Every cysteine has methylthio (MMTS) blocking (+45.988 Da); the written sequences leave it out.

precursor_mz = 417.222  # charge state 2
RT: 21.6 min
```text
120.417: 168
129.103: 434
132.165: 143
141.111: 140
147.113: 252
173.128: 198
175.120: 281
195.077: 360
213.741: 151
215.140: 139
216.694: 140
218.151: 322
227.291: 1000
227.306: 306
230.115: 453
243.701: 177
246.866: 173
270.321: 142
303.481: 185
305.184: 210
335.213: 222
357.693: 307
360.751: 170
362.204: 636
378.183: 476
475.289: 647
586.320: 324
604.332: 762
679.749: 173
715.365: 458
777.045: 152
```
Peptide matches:
#1 TQEIGSAK, probability 99%
PTMs: none
Formula: C34H60N10O14
Cleavages seen: 6 of 7
Measured neutral mass: 832.429 Da
Order taken from the database: T1-Q2
Fragment assignments: 604.33 -> y(6) | 475.29 -> y(5) | 362.20 -> y(4) | 715.37 -> y(7)-NH3 | 230.12 -> b(2) | 129.10 -> y(1)-H2O | 586.32 -> y(6)-H2O | 218.15 -> y(2) | 357.69 -> y(7)-H2O^2+ | 147.11 -> y(1) | 305.18 -> y(3)

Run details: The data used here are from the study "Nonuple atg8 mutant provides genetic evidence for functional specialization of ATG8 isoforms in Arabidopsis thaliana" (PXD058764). The sample originates from Arabidopsis thaliana. Sample conditions: strain: Col-0; material: seedlings, 7-day-old; extract: streptavidin pull-down of biotinylated proteins, on-bead trypsin digest. The digestion used trypsin. Setup: Orbitrap Exploris 480, HCD.